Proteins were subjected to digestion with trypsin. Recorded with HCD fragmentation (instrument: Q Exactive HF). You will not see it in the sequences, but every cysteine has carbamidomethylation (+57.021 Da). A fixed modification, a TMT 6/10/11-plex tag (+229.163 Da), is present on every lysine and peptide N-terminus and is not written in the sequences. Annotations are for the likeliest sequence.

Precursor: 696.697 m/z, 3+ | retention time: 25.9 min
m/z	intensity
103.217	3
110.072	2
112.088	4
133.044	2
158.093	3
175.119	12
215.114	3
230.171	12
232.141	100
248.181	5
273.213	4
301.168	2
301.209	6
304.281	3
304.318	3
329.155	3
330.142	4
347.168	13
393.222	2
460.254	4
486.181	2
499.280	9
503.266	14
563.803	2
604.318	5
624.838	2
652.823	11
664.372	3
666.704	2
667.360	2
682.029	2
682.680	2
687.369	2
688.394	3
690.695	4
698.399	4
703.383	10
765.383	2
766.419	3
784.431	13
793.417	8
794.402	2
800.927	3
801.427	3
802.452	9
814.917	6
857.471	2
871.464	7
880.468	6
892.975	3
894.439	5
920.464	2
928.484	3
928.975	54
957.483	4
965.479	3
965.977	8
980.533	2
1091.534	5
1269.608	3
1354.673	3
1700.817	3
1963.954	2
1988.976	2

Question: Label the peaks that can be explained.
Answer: {"y1": 175.119, "y2": 232.141, "y3": 347.168, "y4": 460.254, "y7": 784.431, "y9(2+)": 499.280, "y10(2+)": 563.803, "y14(2+)": 793.417, "y16(2+)": 894.439, "b1": 301.209, "b3": 503.266, "b4": 604.318, "b5": 703.383, "b6": 802.452, "b8": 1091.534, "b10(2+)": 652.823, "b12(2+)": 765.383, "b13(2+)": 814.917, "b14(2+)": 871.464, "b15(2+)": 928.975, "b16(2+)": 957.483, "y1-NH3": 158.093, "y2-NH3": 215.114, "y3-H2O": 329.155, "y3-NH3": 330.142, "y9-NH3": 980.533, "y11-NH3": 1269.608, "b15-NH3(2+)": 920.464, "a1": 273.213, "prec-H2O(3+)": 690.695, "immonium R-NH3": 112.088, "immonium C(cam)": 133.044, "tag ion": 230.171}

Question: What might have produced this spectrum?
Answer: ASDTVVCEGRPQVLN(+0.98)GR, 0.99

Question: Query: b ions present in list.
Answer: b1, b3, b4, b5, b6, b8, b10, b12, b13, b14, b15 and b16.

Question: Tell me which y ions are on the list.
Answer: y1, y2, y3, y4, y7, y9, y10, y14 and y16.